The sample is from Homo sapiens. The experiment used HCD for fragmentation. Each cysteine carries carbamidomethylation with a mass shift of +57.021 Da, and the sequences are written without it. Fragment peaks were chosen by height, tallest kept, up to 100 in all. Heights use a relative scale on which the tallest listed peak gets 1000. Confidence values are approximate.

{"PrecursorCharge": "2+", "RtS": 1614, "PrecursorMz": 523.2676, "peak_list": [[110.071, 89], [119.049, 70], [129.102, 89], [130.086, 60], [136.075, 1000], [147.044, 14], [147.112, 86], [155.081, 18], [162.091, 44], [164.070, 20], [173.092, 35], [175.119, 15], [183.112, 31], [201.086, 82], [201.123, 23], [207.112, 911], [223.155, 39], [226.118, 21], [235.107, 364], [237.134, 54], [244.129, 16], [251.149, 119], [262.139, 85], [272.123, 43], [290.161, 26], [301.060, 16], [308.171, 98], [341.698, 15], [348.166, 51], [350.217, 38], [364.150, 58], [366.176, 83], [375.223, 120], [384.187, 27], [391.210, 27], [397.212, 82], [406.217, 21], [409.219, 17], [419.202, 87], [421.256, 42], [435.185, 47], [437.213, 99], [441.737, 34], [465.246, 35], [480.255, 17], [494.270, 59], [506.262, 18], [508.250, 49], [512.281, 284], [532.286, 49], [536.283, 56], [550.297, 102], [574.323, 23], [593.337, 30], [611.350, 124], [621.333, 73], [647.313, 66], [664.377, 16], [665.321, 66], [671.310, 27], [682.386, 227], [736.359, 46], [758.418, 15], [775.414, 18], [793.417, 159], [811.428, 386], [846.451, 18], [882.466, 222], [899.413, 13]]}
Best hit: YAEAVHLDK - secure
Theoretical neutral mass: 1044.5240 Da
Precursor mass error: -3.2 ppm
Share of listed intensity explained: 83%
Bond coverage: 8 of 8
Organism: Homo sapiens
Order taken from the database: none
Peak identities:
147.112: y1 +K
262.139: y2 +D
375.223: y3 +L
512.281: y4 +H
611.350: y5 +V
682.386: y6 +A
341.698: y6(2+)
811.428: y7 +E
406.217: y7(2+)
882.466: y8 +A
441.737: y8(2+)
235.107: b2 +YA
364.150: b3 +E
435.185: b4 +A
671.310: b6 +VH
129.102: y1-18
130.086: y1-17
244.129: y2-18
494.270: y4-18
593.337: y5-18
664.377: y6-18
793.417: y7-18
397.212: y7-18(2+)
207.112: a2
173.092: int. AE-28
201.086: int. AE
223.155: int. HL-28
237.134: int. VH
251.149: int. HL
272.123: int. AEA
308.171: int. AVH
350.217: int. VHL
366.176: int. HLD
421.256: int. AVHL
437.213: int. EAVH
465.246: int. VHLD
110.071: H immonium
136.075: Y immonium